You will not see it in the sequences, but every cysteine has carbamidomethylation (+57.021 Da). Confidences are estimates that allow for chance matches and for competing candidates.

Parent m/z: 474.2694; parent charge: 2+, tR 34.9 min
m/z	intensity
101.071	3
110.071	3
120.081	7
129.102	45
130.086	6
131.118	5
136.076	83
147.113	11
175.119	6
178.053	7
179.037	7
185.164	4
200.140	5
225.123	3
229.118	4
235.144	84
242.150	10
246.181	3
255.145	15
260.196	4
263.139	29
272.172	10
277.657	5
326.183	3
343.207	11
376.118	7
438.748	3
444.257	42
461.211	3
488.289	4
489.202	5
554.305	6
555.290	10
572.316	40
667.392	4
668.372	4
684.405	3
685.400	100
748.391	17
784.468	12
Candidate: YVLQTAPR
Estimated confidence: secure, 99%
Elemental formula: C43H70N12O12 | Monoisotopic mass: 946.5236 Da | Mass error: +0.7 ppm | Intensity explained: 75% | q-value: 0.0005 | Observed mass: 946.524 Da
Labelled peaks:
m/z 175.119: y1
m/z 272.172: y2
m/z 343.207: y3
m/z 444.257: y4
m/z 572.316: y5
m/z 685.400: y6
m/z 784.468: y7
m/z 263.139: b2
m/z 255.145: y2-NH3
m/z 326.183: y3-NH3
m/z 554.305: y5-H2O
m/z 555.290: y5-NH3
m/z 277.657: y5-H2O++
m/z 667.392: y6-H2O
m/z 668.372: y6-NH3
m/z 235.144: a2
m/z 242.150: int(LQ)
m/z 101.071: immonium Q
m/z 136.076: immonium Y

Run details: The enzyme used for digestion was trypsin. The mass spectrometer used was Q Exactive, with HCD as the fragmentation method.